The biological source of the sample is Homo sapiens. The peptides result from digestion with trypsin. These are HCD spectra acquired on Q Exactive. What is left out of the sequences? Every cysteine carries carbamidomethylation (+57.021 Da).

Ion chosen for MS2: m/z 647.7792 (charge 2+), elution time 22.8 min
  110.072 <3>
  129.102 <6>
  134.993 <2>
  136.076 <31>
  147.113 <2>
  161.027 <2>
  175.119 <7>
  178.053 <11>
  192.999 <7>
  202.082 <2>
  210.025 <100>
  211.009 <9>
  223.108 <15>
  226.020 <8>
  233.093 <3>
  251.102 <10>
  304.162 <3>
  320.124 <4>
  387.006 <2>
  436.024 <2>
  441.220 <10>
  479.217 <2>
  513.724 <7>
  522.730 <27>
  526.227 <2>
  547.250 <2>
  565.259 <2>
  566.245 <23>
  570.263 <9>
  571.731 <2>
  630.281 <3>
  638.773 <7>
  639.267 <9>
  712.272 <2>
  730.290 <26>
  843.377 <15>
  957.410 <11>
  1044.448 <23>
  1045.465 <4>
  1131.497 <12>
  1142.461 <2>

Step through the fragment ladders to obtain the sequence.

The 2+ precursor ion, m/z 647.7792, has neutral mass 1293.544 Da.

y ions in order from the C-terminus, measured from water plus a proton (19.018):
y1 175.119: +156.101 = R
y2 304.162: +129.043 = E
y3 441.220: +137.058 = H
y4 570.263: +129.043 = E
y5 730.290: +160.027 = C(+57.02)
y6 843.377: +113.087 = L/I
y7 957.410: +114.033 = N
y8 1044.448: +87.038 = S
y9 1131.497: +87.049 = S
Remaining mass between the last y ion and MH+: 163.05 = Y

b series, N-terminal end first, starting from the mass of a proton (1.007):
b2 251.102: +250.095 = maybe S + Y; order not shown
b 565.259: +314.157 = maybe K + W, or Q + W; order not shown

The peptide comes out as YSSNLCEHER, calculated mass 1293.541 Da. The ladders do not distinguish L from I.

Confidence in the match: secure, 99%
Fragment assignments: 136.076 Y immonium; 522.730 y8(2+); 730.290 y5; 566.245 y9(2+); 1044.448 y8; 223.108 a2; 843.377 y6; 1131.497 y9; 957.410 y7; 251.102 b2; 441.220 y3; 639.267 precursor-17(2+); 570.263 y4; 638.773 precursor-18(2+); 175.119 y1; 513.724 y8-18(2+); 320.124 b3-18; 304.162 y2; 110.072 H immonium; 233.093 b2-18; 479.217 y7(2+); 547.250 b5-18; 712.272 y5-18; 202.082 int(SN); 565.259 b5